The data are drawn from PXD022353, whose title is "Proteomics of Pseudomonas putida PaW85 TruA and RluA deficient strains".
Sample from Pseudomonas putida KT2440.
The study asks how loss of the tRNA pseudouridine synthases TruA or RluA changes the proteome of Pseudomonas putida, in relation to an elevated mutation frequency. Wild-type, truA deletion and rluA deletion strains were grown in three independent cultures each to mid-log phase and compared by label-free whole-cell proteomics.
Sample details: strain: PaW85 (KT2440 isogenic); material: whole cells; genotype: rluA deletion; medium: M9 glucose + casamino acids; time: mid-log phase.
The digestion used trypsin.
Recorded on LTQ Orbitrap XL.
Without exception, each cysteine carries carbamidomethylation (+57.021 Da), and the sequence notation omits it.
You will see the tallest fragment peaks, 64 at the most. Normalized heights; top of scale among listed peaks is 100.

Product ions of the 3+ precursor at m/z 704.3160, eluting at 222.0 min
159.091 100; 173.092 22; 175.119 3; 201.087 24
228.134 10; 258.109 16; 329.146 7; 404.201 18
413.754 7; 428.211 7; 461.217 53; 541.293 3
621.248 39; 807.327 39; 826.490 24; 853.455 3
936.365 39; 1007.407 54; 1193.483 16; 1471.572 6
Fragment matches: {"404.20": "y3", "461.22": "y4", "621.25": "y5", "807.33": "y6", "936.37": "y7", "1007.41": "y8", "1193.48": "y9", "1471.57": "y11", "201.09": "b2", "258.11": "b3", "329.15": "b4", "428.21": "b5", "541.29": "b6", "173.09": "a2", "228.13": "internal GAV", "159.09": "imm W"}
Peptide call: AEGAVLVDYWAEWCGPCK
Confidence: secure
Alternatives: nothing close
Mods: only the fixed ones; Theoretical neutral mass: 2109.9288 Da; Mass error: -1.3 ppm; Intensity explained: 93%; Backbone bonds with an ion: 13 of 17; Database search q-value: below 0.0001; Protein match: Thioredoxin (trxA, Q88CG6); Species: Pseudomonas putida; Neutral mass: 2109.926 Da